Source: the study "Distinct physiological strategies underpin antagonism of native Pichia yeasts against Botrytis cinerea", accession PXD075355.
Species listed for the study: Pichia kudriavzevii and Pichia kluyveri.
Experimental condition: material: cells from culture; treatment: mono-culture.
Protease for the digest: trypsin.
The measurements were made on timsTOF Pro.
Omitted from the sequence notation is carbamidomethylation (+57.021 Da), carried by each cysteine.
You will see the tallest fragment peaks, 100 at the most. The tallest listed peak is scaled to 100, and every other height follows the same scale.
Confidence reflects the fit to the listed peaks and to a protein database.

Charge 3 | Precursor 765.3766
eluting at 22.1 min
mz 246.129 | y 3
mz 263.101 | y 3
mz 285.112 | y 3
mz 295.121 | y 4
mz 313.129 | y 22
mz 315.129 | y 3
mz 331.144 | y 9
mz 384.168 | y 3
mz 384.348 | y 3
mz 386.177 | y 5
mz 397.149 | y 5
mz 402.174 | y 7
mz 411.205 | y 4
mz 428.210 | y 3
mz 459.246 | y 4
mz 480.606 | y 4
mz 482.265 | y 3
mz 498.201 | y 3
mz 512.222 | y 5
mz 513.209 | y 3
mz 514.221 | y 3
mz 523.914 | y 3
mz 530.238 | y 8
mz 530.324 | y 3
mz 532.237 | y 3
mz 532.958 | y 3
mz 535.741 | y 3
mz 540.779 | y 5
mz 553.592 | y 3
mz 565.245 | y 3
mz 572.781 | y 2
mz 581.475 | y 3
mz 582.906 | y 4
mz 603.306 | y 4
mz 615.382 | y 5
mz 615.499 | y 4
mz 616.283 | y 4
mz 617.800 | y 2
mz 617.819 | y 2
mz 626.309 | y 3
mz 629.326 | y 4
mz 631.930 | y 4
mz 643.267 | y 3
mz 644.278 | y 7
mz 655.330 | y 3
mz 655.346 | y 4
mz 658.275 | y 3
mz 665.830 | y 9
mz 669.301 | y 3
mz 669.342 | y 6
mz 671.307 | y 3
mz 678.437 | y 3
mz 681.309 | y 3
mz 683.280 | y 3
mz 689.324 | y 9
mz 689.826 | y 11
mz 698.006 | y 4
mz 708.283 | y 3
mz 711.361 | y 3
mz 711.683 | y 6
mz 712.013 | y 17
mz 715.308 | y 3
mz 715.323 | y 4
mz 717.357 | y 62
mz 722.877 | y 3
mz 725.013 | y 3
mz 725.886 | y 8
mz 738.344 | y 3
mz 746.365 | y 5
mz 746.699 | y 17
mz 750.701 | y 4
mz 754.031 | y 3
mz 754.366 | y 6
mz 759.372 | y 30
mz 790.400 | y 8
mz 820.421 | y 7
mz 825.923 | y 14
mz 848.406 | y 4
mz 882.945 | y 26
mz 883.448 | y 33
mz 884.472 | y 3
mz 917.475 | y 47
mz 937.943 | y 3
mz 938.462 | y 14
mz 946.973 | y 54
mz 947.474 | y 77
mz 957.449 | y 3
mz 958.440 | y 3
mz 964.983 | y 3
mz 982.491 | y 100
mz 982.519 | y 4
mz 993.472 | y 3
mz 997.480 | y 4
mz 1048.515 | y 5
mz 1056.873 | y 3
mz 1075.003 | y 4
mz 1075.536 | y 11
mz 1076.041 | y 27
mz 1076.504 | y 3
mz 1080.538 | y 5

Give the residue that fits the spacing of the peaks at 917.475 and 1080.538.
Difference 163.063, in line with tyrosine (Y) (residue mass 163.063).

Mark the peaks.
m/z 820.421: y6
m/z 917.475: y7 +P
m/z 459.246: y7²⁺
m/z 1080.538: y8 +Y
m/z 540.779: y8²⁺
m/z 669.342: y10²⁺ +EK
m/z 725.886: y11²⁺ +I
m/z 790.400: y12²⁺ +E
m/z 825.923: y13²⁺ +A
m/z 882.945: y14²⁺ +N
m/z 946.973: y15²⁺ +Q
m/z 982.491: y16²⁺ +A
m/z 655.330: y16³⁺
m/z 1075.536: y17²⁺ +W
m/z 746.365: y18³⁺ +S
m/z 331.144: b3 +GSW
m/z 402.174: b4 +A
m/z 530.238: b5 +Q
m/z 644.278: b6 +N
m/z 715.323: b7 +A
m/z 957.449: b9 +EI
m/z 689.324: b12²⁺ +EKY
m/z 717.357: y11-NH3²⁺
m/z 938.462: y15-NH3²⁺
m/z 313.129: b3-H2O
m/z 384.168: b4-H2O
m/z 512.222: b5-H2O
m/z 513.209: b5-NH3
m/z 616.283: a6
m/z 759.372: precursor-H2O³⁺
m/z 315.129: internal NAE
m/z 689.826: b12²⁺ 13C
m/z 883.448: y14²⁺ 13C
m/z 947.474: y15²⁺ 13C
m/z 1076.041: y17²⁺ 13C

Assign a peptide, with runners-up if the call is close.
#1 GSWAQNAEIEKYPIYAYYK, confident